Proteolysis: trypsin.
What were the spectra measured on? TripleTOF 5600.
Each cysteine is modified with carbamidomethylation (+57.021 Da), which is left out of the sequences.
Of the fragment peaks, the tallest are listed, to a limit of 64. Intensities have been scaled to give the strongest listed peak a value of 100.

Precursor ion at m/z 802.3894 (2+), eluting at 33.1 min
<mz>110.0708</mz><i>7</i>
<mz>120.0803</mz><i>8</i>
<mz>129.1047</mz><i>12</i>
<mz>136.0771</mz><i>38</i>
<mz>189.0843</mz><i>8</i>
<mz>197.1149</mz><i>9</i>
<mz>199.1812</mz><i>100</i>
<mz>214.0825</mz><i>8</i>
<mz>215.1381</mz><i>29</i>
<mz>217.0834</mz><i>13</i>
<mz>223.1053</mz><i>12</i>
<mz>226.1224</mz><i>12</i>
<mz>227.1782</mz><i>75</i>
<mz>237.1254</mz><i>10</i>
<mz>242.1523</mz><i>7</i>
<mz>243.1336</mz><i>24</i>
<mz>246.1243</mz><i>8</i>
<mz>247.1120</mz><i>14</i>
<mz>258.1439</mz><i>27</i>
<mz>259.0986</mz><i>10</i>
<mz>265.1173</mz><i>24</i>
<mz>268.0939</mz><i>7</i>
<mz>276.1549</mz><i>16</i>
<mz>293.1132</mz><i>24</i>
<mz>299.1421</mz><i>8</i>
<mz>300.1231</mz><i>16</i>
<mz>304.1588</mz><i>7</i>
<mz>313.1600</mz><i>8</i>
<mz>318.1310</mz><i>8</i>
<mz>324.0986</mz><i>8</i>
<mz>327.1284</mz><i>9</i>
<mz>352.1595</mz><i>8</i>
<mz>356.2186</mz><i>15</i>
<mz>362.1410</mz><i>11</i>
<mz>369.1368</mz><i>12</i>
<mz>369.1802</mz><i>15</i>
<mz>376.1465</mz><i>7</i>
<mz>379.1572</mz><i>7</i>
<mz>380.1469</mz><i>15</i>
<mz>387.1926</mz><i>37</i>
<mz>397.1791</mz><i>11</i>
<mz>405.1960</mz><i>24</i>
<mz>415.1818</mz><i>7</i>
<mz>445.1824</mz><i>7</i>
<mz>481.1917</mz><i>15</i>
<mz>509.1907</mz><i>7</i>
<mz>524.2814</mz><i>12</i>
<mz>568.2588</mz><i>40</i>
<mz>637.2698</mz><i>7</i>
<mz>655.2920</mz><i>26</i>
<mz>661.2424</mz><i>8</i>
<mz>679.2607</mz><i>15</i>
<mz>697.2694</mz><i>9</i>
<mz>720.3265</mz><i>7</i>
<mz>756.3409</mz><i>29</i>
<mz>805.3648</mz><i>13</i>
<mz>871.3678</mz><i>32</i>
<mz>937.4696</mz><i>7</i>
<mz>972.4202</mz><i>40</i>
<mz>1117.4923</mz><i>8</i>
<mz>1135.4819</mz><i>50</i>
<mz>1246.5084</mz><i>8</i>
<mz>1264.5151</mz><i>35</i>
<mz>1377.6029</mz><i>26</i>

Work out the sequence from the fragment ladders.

Neutral mass 1602.764 Da (precursor m/z 802.3894, 2+).

y ladder, starting at 19.018 for water plus a proton, read from the C-terminus:
y2 276.1549: +257.1371 = a gap, perhaps E + K, or R + T
y3 405.1960: +129.0411 = E
y4 568.2588: +163.0628 = Y
y5 655.2920: +87.0332 = S
y6 756.3409: +101.0489 = T
y7 871.3678: +115.0269 = D
y8 972.4202: +101.0524 = T
y9 1135.4819: +163.0617 = Y
y10 1264.5151: +129.0332 = E
y11 1377.6029: +113.0878 = L/I
Final y -> MH+: 226.17 = perhaps L/I + L/I

Putting the steps together: <gap 226.17>LEYTDTSYE<gap 257.1371>. This is not a full sequence. Read L as L or I.

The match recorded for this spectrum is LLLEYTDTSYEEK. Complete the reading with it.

- LL: calculated 226.168, observed 226.17
- EK: calculated 257.138, observed 257.1371
Calculated mass 1602.766 Da; observed 1602.764 Da.

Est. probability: 99%
Fragment annotation: 136.08 is imm. Y | 199.18 is a2+ | 215.14 is LE-CO internal | 217.08 is TD internal | 227.18 is b2+ | 243.13 is LE internal | 258.14 is y2-H2O+ | 265.12 is YT internal | 276.15 is y2+ | 293.11 is EY internal | 318.13 is TDT internal | 356.22 is LLE internal | 380.15 is YTD internal | 387.19 is y3-H2O+ | 405.20 is y3+ | 481.19 is YTDT internal | 509.19 is EYTD internal | 568.26 is y4+ | 655.29 is y5+ | 756.34 is y6+ | 871.37 is y7+ | 972.42 is y8+ | 1135.48 is y9+ | 1246.51 is y10-H2O+ | 1264.52 is y10+ | 1377.60 is y11+